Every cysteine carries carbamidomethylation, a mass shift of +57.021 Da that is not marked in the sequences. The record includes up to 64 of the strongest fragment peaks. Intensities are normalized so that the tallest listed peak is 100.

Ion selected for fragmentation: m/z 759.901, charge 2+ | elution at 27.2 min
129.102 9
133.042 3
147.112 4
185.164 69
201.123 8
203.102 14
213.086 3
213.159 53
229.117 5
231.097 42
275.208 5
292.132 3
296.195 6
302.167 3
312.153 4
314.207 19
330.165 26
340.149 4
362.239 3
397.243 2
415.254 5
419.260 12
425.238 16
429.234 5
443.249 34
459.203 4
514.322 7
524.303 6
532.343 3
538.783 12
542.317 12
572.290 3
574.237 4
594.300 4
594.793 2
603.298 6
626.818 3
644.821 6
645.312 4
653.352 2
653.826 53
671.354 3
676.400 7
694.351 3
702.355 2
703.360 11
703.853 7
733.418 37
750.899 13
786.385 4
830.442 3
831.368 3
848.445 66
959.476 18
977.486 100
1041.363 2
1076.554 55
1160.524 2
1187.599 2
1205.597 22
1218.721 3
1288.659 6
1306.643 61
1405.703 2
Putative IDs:
- LVTEVEN[+0.9840]GGSLGSKK | 99%
Elemental formula: C64H111N17O25 | Explained intensity: 94% | Bond coverage: 13 of 14 | Taxon: Homo sapiens | Precursor neutral mass: 1517.787 Da
Peak labels:
  147.11 y1
  275.21 y2
  362.24 y3
  419.26 y4
  532.34 y5
  676.40 y7
  733.42 y8
  848.45 y9
  977.49 y10
  1076.55 y11
  538.78 y11 2+
  1205.60 y12
  603.30 y12 2+
  1306.64 y13
  653.83 y13 2+
  1405.70 y14
  703.36 y14 2+
  213.16 b2
  314.21 b3
  443.25 b4
  542.32 b5
  671.35 b6
  786.39 b7
  129.10 y1-H2O
  830.44 y9-H2O
  959.48 y10-H2O
  594.30 y12-H2O 2+
  594.79 y12-NH3 2+
  644.82 y13-H2O 2+
  645.31 y13-NH3 2+
  694.35 y14-H2O 2+
  296.20 b3-H2O
  425.24 b4-H2O
  524.30 b5-H2O
  653.35 b6-H2O
  185.16 a2
  415.25 a4
  514.32 a5
  750.90 precursor-H2O 2+
  201.12 int VT
  203.10 int TE-CO
  213.09 int TE-H2O
  229.12 int EV
  231.10 int TE
  312.15 int VTE-H2O
  330.17 int VTE
  429.23 int VTEV
  459.20 int TEVE

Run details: Material from Homo sapiens was analysed. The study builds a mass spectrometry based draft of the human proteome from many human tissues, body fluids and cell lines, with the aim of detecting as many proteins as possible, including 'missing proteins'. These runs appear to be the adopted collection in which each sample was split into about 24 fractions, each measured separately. Peptide fragmentation: HCD.